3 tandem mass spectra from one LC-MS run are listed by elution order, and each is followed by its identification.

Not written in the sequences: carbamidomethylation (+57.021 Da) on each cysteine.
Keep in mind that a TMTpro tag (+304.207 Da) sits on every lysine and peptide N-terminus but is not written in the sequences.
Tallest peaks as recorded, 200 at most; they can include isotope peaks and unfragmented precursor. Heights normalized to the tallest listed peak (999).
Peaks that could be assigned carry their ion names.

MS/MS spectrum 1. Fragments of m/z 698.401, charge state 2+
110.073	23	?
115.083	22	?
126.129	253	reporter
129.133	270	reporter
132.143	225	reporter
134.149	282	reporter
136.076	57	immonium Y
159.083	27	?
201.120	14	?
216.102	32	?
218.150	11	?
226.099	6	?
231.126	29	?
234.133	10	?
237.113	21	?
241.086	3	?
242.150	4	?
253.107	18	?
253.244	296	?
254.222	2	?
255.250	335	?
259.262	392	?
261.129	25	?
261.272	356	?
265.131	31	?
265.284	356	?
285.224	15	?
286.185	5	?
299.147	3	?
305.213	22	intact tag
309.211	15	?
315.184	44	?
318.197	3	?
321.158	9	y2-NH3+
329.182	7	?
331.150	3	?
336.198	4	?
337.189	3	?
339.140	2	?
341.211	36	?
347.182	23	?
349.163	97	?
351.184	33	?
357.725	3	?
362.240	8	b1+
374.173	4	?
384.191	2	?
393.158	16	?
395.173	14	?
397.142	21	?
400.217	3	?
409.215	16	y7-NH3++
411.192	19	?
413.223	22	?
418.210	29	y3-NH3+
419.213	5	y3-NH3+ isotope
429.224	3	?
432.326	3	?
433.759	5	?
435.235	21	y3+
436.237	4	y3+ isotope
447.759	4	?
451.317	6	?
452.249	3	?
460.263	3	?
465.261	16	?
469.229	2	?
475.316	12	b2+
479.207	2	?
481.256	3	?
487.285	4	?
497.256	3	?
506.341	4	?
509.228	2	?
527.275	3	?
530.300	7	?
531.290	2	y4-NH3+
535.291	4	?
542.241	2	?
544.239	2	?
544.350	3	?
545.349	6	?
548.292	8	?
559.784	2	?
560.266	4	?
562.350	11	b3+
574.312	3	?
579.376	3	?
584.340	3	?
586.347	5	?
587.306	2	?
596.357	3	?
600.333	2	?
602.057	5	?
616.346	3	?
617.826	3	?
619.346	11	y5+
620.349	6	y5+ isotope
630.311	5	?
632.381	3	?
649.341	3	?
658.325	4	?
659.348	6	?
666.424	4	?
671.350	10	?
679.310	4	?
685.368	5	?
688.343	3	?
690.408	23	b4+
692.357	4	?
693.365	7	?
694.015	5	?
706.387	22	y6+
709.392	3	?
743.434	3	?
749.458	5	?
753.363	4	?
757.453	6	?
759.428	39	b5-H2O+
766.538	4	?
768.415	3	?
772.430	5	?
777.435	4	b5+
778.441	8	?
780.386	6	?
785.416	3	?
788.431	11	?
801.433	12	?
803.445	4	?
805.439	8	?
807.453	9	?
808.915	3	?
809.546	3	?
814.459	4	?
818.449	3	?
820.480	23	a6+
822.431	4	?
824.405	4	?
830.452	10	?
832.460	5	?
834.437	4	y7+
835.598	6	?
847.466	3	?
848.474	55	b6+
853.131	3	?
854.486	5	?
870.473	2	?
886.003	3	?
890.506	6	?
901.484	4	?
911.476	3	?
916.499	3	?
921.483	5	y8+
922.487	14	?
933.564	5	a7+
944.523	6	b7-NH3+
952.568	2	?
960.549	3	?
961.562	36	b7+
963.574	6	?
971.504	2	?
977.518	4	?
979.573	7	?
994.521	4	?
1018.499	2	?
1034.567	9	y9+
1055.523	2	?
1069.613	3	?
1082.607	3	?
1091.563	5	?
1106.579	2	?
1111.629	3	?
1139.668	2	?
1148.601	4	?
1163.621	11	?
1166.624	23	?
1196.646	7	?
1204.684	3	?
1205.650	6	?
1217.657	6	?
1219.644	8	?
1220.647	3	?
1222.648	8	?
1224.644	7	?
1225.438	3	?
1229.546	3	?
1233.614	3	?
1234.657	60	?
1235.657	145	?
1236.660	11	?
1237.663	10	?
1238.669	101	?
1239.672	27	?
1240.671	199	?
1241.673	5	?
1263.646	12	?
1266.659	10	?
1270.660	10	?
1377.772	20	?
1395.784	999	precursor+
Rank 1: GLSQSALPYR (confidence 0.90)

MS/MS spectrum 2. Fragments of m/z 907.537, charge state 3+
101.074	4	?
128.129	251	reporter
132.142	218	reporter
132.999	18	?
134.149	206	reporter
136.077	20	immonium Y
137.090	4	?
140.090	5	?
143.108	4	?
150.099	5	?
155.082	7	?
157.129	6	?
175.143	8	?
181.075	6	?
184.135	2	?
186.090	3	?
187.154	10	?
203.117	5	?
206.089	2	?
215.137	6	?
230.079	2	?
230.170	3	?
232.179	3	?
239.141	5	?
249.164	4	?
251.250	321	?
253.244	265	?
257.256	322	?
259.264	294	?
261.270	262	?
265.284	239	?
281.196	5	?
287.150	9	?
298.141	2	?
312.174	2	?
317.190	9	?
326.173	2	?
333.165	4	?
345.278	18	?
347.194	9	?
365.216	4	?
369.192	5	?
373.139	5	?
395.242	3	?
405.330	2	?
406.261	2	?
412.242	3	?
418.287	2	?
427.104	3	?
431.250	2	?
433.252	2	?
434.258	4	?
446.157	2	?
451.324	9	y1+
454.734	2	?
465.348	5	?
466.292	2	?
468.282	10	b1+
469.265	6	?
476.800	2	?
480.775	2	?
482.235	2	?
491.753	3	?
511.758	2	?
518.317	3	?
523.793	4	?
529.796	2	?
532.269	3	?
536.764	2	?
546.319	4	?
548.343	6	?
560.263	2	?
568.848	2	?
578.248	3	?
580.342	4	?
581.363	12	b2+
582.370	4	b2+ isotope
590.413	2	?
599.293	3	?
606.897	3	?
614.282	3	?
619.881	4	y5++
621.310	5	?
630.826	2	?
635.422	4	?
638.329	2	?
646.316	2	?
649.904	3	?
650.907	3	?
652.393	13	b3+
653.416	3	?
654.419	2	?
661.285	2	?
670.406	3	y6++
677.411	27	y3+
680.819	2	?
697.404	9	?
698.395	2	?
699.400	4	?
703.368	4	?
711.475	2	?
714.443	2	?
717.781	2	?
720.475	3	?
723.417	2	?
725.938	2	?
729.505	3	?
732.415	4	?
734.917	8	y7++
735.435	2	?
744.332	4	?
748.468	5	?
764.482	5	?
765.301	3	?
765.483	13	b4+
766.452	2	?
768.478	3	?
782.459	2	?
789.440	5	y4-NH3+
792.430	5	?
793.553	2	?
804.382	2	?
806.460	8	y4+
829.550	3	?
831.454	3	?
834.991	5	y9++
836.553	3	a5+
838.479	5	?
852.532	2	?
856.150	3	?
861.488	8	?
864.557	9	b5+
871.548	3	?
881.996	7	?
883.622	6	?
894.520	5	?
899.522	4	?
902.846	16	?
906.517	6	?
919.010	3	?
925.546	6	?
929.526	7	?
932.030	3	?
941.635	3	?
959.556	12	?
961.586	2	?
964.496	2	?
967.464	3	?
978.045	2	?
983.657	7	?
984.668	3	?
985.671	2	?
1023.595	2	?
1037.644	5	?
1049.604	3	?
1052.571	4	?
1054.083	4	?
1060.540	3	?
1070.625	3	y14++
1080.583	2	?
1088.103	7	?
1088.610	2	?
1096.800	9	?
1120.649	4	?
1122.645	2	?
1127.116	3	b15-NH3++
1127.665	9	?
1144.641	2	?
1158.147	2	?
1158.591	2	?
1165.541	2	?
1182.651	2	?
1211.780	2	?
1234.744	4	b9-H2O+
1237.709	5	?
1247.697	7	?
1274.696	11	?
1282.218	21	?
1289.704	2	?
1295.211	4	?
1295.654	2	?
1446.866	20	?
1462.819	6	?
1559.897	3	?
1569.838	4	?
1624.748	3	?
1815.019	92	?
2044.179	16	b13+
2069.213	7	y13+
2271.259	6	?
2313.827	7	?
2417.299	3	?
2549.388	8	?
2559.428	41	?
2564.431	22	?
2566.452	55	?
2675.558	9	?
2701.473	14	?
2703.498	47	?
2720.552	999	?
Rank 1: YIAIVSTTVETKEPEK (confidence 0.90)

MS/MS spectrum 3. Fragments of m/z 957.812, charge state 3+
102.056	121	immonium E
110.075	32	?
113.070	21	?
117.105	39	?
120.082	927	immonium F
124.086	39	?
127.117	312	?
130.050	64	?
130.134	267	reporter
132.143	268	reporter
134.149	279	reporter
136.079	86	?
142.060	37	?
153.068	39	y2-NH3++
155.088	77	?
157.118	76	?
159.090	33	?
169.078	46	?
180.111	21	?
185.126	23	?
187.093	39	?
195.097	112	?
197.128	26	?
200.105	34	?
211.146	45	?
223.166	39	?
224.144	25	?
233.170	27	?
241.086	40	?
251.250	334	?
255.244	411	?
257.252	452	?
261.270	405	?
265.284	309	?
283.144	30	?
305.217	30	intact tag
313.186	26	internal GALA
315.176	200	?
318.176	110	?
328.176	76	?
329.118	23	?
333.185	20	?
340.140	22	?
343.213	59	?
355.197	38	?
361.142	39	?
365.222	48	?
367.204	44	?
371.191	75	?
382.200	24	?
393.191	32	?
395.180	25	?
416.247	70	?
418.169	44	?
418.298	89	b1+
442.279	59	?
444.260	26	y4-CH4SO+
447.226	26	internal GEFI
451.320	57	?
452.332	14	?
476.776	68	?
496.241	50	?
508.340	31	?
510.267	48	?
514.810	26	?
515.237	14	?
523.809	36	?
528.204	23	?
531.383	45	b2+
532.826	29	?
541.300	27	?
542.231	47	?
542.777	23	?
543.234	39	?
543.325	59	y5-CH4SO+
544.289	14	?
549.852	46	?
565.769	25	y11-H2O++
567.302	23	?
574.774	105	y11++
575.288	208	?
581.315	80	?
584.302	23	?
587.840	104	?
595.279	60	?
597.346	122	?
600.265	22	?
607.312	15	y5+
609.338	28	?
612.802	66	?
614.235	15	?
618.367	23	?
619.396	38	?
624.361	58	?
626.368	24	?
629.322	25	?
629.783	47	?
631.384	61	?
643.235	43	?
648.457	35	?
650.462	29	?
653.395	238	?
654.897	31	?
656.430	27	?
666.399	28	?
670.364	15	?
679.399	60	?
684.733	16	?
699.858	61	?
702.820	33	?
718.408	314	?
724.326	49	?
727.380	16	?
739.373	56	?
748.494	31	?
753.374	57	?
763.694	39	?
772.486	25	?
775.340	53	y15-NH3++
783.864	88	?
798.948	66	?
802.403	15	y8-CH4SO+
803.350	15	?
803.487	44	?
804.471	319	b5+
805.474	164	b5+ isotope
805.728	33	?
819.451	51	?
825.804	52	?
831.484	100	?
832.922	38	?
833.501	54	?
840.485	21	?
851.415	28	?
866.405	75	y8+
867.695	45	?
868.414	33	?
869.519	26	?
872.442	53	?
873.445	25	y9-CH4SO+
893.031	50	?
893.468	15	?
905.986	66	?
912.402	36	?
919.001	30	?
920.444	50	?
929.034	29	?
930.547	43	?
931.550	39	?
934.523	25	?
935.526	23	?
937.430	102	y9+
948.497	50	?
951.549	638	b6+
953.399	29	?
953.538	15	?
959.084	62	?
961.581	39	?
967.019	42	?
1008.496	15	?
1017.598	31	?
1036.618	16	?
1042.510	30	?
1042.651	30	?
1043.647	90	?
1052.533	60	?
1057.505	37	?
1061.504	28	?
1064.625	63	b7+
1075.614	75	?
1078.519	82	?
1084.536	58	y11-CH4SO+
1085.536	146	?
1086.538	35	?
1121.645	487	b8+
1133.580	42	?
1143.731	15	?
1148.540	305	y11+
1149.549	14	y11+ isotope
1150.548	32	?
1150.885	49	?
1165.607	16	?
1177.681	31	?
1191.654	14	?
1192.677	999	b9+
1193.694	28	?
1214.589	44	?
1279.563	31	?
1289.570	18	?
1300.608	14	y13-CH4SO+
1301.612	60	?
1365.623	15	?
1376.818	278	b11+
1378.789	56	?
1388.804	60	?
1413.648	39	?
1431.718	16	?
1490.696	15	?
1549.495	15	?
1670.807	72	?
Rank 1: LISGEFIGALAMSEPNAGSDVVSM[+15.9949]R (confidence 0.90)

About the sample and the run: Organism of origin: Cricetulus griseus. Sample details: run type: fraction series; strain: CHO-K1 GS; material: cells; extract: tryptic peptides, high pH reversed-phase fraction; fraction: fraction 3. The protease here was trypsin. Spectra were acquired on timsTOF Pro.